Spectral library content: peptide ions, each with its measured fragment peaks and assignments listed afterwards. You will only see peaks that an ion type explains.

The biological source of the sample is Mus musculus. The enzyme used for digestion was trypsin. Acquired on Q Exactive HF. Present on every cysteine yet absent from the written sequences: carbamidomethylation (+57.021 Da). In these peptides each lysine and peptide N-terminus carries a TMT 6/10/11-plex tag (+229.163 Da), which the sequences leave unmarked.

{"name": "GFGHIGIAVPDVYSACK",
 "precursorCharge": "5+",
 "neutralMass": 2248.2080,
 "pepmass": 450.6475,
 "peak_mz": [120.08,133.04,136.08,143.12,171.11,185.09,187.11,213.09,215.10,230.17,233.09,251.10,260.14,268.66,287.19,312.16,314.67,371.22,376.28,399.73,434.26,456.27,491.28,519.28,536.31,541.32,600.35,607.34,628.34,694.38,741.42,798.44,857.44,982.57],
 "rel_int": [36,123,422,21,19,149,50,736,37,393,47,20,44,77,45,202,713,192,687,999,63,295,438,18,398,34,150,90,590,153,53,46,82,18],
 "ann": ["imm(F)","imm(C(cam))","imm(Y)","internal IG-CO","internal IG","internal PD-CO","internal DV-CO","internal PD","internal DV","whole tag","internal YS-H2O","internal YS","y2-NH3^2","y2^2","b1","internal VPD","b4^2","b5^2","y1","b6^2","b2","b7^2","b3","y2-NH3","y2","b9^2","a4","y3","b4","y4","b5","b6","y5","b8"]}
ID confidence: 0.99

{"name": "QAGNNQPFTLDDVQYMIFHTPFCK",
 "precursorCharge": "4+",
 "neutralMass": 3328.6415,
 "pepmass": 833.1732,
 "peak_mz": [120.08,136.08,187.14,215.14,217.13,228.13,230.17,239.11,245.13,285.13,292.13,295.11,328.17,330.13,330.23,343.16,344.14,346.18,358.23,376.28,386.18,401.27,405.16,412.24,423.17,429.27,445.19,486.29,500.76,536.31,572.33,574.29,600.33,683.37,686.38,697.35,714.37,780.43,814.44,825.41,842.43,881.48,1018.54,1165.60],
 "rel_int": [218,80,143,81,341,40,605,93,251,80,38,37,238,36,159,90,89,133,589,215,35,83,69,67,103,517,64,345,81,270,82,69,366,96,64,40,339,999,133,116,424,229,124,83],
 "ann": ["imm(F)","imm(Y)","internal TL-CO","internal TL","internal PF-CO","internal VQ","whole tag","internal HT","internal PF","internal FH","internal QY","internal YM","internal PFT-H2O","internal DDV","a1","internal DVQ","internal LDD","internal PFT","b1","y1","internal FHT","a2","internal PFC","b2-NH3","internal QYM","b2","internal TLDD","b3","y6-H2O^2","y2","a4","internal PFTLD","b4","y3","a5","b5-NH3","b5","y4","a6","b6-NH3","b6","y5","y6","y7"]}
ID confidence: 0.90

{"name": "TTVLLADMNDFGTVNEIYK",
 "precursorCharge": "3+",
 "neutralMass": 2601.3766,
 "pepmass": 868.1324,
 "peak_mz": [120.08,136.08,159.08,205.10,214.12,216.10,219.08,226.08,230.08,230.17,235.11,244.09,246.09,247.07,263.10,300.16,303.22,331.22,343.16,357.18,361.12,376.28,414.26,432.27,476.14,503.34,513.32,531.33,539.34,616.42,644.42,652.42,729.51,757.50,763.45,781.47,828.54,878.48,895.51,943.57,994.58,1074.61,1152.65,1303.68],
 "rel_int": [294,41,33,27,36,49,88,58,69,457,52,121,46,43,30,97,27,107,46,26,93,480,34,256,53,138,66,622,703,45,999,233,31,495,37,100,214,49,206,497,43,44,47,76],
 "ann": ["imm(F)","imm(Y)","internal GT","internal FG","internal VN","internal NE-CO","internal DM-CO","internal NE-H2O","internal ND","whole tag","internal DF-CO","internal NE","internal MN","internal DM","internal DF","internal LAD","a1","b1","internal VNE","internal NEI","internal DMN","y1","b2-H2O","b2","internal DMND","a3","b3-H2O","b3","y2","a4","b4","y3","a5","b5","y4-H2O","y4","b6","y5-NH3","y5","b7","y6","b8","y8","b10"]}
ID confidence: 0.99

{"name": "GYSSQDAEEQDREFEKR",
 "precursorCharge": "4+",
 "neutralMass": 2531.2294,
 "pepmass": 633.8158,
 "peak_mz": [136.08,158.09,159.08,175.12,187.07,230.17,266.69,287.19,365.22,404.75,422.26,450.25,460.26,469.27,489.26,509.29,515.35,519.28,532.38,537.29,538.81,547.32,555.95,596.32,606.31,624.32,660.35,724.87,752.38,833.42,850.38,867.40,882.42,938.44],
 "rel_int": [553,80,80,403,97,999,457,180,215,154,195,349,60,74,64,101,72,172,96,378,74,213,174,147,159,190,75,83,89,93,78,330,62,66],
 "ann": ["imm(Y)","y1-NH3","internal DA-CO","y1","internal DA","whole tag","y2^2","b1","y6^3","y4^2","a2","b2","y5-H2O^2","y5^2","y9^3","a3","y2-NH3","b3-H2O","y2","b3","y6-NH3^2","y6^2","y11^3","y7-NH3^2","b4-H2O","b4","y8-NH3^2","y9-NH3^2","b5","y11^2","b6-NH3","b6","y12-NH3^2","b7"]}
ID confidence: 0.99

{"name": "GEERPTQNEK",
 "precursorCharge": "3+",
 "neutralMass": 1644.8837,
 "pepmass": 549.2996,
 "peak_mz": [230.17,287.19,351.19,376.28,388.24,416.23,505.32,517.28,545.28,551.32,615.84,619.36,684.35,730.39,747.42,848.47,882.45,945.52],
 "rel_int": [999,73,54,244,125,219,113,89,171,45,87,141,286,83,69,47,46,114],
 "ann": ["whole tag","b1","b4^2","y1","a2","b2","y2","a3","b3","y7^2","y8^2","y3","b4-NH3","y4-NH3","y4","y5","b6-NH3","y6"]}
ID confidence: 0.99